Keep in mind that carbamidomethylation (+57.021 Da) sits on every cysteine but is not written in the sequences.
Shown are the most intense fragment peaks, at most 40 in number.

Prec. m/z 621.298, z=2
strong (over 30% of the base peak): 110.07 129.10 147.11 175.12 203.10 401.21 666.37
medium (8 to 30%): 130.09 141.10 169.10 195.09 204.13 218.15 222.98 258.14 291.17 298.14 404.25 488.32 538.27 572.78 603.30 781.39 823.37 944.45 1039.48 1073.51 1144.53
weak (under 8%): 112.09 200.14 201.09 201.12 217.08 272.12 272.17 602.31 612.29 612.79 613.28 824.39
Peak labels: {"175.12": "y1 +R", "401.21": "y3 +PE", "538.27": "y4 +H", "666.37": "y5 +K", "781.39": "y6 +D", "944.45": "y7 +Y", "1073.51": "y8 +E", "1144.53": "y9 +A", "572.78": "y9++", "169.10": "b2 +PA", "298.14": "b3 +E", "823.37": "b7-H2O", "141.10": "a2", "612.29": "p-H2O++", "612.79": "p-NH3++", "201.09": "int(AE)", "110.07": "immonium H", "112.09": "immonium R-NH3"}
Likeliest peptide: PAEYDKHPER
Estimated confidence: 99%
Modifications: none
Bond coverage: 8 of 9
Taxon: Homo sapiens
Neutral mass: 1240.581 Da
Residues the ladder does not order: P8-E9

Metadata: The sample was obtained from Homo sapiens. Experimental condition: material: liver tissue; method: LC-MS/MS, Q Exactive HF. The technique used to fragment the peptides was HCD.